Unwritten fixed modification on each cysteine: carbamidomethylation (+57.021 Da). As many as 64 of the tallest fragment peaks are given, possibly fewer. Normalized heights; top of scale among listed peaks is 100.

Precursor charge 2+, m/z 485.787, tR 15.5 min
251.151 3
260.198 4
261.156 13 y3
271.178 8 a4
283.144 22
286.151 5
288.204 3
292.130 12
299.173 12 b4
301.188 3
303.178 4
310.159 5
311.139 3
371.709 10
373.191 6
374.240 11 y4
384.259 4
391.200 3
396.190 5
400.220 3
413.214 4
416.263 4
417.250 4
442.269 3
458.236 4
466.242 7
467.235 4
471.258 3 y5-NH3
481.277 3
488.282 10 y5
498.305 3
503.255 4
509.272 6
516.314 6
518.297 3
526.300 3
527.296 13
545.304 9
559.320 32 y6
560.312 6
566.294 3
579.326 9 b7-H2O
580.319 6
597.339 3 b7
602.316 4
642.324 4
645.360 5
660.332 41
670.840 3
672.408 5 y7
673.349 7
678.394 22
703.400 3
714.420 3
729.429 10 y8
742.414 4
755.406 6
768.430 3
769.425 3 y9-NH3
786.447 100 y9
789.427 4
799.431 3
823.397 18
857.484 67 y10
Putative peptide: IAGGIANIGGK
Confidence: secure
Alternatives: none
Molecular formula: C42H75N13O13
Monoisotopic mass: 969.5607 Da
Intensity explained: 47%
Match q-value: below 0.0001
Likely interfering peptide: FYDELQR (2+, m/z 485.73): y2 303.18, b2 311.14, y3 416.26, y4 545.30, y5 660.33, y6 823.40

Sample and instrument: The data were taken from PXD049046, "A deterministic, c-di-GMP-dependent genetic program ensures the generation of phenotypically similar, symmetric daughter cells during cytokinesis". The biological source of the sample is Myxococcus xanthus. Sample conditions: material: cells; treatment: biotin 100 µM and cephalexin 35 µg/ml; time: 4 h; medium: 1% CTT liquid medium; extract: streptavidin enrichment of biotinylated proteins, on-bead tryptic digest. Digestion was done with trypsin. Acquisition details: instrument Orbitrap Exploris 480, fragmentation HCD.